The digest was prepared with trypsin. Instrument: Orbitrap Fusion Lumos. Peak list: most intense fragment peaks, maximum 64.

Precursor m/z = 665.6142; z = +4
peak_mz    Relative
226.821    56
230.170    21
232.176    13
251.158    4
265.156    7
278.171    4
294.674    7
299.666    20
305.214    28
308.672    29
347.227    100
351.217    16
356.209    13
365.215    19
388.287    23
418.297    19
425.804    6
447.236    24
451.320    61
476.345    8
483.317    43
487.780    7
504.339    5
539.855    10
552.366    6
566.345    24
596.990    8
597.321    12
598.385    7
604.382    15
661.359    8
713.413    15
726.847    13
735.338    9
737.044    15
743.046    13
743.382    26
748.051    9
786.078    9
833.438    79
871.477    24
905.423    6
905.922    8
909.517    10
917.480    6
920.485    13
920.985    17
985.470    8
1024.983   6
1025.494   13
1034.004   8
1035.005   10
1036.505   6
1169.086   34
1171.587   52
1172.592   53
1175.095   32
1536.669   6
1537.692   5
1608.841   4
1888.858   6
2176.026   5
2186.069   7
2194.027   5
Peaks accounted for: y1 +K(tmtpro) = 451.320, y2 +D = 566.345, y3 +F = 713.413, y5 +GT = 871.477, y10(2+) = 726.847, y13(2+) +DLE = 905.423, y14(3+) +K(tmtpro) = 748.051, b1 +(tmtpro)-L = 418.297, b2(2+) +K(tmtpro) = 425.804, b3(2+) +D = 483.317, b4(2+) +L = 539.855, b5(2+) +E = 604.382, precursor-17(4+) = 661.359, whole tag = 305.214, y13(2+) M+1 = 905.922
Proposed sequence: (tmtpro)-LK(tmtpro)DLETQSQDGTFDK(tmtpro) and a sodium ion in place of a proton (+21.982 Da), position not fixed by the fragments (prob. 90%)